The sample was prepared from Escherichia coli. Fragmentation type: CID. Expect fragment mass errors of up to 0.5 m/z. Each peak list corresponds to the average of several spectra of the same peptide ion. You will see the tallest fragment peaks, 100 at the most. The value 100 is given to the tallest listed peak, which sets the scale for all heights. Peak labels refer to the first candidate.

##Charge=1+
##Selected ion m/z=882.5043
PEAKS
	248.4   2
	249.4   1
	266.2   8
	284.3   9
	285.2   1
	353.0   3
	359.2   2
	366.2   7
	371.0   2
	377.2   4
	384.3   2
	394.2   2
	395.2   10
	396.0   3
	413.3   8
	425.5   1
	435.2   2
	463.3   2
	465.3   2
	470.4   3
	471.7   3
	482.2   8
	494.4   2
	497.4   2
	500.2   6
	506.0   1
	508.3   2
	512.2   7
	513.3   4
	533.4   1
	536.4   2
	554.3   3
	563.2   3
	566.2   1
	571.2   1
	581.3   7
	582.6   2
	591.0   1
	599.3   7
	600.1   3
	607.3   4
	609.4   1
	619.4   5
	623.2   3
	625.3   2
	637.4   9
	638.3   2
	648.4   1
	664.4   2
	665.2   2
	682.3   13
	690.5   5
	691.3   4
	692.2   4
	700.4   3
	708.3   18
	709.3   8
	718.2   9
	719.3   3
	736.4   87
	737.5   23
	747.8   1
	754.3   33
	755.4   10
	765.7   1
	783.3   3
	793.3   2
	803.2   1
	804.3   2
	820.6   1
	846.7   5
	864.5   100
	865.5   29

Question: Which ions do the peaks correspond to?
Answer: y2 at 284.3; y6 at 682.3; b7 at 736.4; y2-H2O at 266.2; y3-H2O at 395.2; b7-H2O at 718.2; a7 at 708.3; p-H2O at 864.5; b7-H2O iso1 at 719.3; b7 iso1 at 737.5

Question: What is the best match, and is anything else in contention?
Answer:
* VTGIVEHK (secure, 99%)

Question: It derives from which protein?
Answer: Bifunctional protein GlmU (glmU, P0ACC7), residues 149 to 156.

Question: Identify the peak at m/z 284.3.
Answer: m/z: 284.3 | Ion: y2 | Description: the last 2 residues (HK), charge 1+

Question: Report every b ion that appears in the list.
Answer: b7.

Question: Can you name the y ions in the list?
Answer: y2 and y6.